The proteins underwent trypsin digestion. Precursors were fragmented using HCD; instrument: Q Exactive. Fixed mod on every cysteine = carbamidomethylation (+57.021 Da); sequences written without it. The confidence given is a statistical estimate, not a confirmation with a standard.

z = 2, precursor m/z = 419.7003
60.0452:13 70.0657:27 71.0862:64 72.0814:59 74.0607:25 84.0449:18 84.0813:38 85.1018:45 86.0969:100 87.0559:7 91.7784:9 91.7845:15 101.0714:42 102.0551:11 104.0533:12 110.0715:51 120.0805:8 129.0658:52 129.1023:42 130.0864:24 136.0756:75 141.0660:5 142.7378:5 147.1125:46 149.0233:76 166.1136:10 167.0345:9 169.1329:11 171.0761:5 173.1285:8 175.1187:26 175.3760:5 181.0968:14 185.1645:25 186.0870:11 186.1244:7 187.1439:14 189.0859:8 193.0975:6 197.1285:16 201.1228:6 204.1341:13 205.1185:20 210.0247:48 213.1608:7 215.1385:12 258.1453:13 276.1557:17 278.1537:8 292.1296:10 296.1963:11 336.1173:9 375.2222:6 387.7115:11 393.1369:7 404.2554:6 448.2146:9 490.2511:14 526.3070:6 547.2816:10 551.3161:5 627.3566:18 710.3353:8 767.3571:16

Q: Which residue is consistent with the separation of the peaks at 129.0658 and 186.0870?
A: Spacing 57.0212 -> glycine (G), residue mass 57.0215.

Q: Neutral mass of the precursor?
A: 837.386 Da, i.e. (m/z − 1.00728) × 2.

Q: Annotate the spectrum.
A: y1 (147.11); y2 (276.16); y3 (375.22); y4 (490.25); y6 (710.34); y7 (767.36); b2 (129.07); b3 (186.09); y1-H2O (129.10); y1-NH3 (130.09); y2-H2O (258.15); a2 (101.07); GYD internal (336.12); imm. V (72.08); imm. E-H2O (84.04); imm. K-NH3 (84.08); imm. E (102.06); imm. Y (136.08)

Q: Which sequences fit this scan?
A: AGGYDVEK
Probability correct: 99%

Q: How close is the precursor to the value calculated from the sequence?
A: The computed m/z is 419.7007; the error is therefore -1.0 ppm.

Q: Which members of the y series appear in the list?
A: y1, y2, y3, y4, y6 and y7.